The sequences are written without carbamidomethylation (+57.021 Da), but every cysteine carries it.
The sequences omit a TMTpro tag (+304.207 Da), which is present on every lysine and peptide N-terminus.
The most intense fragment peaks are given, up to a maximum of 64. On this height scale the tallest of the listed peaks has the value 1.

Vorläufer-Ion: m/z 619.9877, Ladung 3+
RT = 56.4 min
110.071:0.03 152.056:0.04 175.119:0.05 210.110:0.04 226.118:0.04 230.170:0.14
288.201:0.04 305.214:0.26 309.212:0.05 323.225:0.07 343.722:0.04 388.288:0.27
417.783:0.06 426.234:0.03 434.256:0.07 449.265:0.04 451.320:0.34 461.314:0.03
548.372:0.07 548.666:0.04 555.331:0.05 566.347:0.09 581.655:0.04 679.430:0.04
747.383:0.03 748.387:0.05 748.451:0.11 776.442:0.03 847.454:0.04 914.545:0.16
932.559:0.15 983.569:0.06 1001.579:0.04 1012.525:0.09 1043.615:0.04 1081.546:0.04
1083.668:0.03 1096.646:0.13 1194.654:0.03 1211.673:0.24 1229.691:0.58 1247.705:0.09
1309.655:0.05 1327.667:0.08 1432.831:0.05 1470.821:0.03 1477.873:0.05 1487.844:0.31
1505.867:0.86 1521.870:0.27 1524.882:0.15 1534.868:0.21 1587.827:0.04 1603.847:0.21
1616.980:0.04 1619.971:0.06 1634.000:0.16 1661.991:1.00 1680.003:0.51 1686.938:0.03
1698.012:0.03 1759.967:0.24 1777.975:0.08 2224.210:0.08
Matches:
- RRS(+79.97)LDS(+79.97)LDK | 65%
- RRS(+79.97)LDS(+79.97)IDK | 20%
The sequence fits with Ile and with Leu.
Neutral mass: 1856.941 Da
Marked peaks (top candidate): 451.32 (y1); 566.35 (y2); 679.43 (y3); 461.31 (b1); 309.21 (b2(2+)); 1012.53 (b5); 748.45 (y4-H3PO4); 343.72 (b3-H3PO4(2+)); 914.55 (b5-H3PO4); 1081.55 (b6-H3PO4); 1309.66 (b8-H3PO4); 305.21 (tag ion)

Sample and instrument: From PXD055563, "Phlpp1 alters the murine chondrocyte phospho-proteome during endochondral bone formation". Taxonomy: Mus musculus. Sample conditions: material: chondrocytes; extract: phosphopeptide enriched (Fe-NTA); fraction: 04. The digestion used trypsin. Which instrument? Orbitrap Fusion Lumos.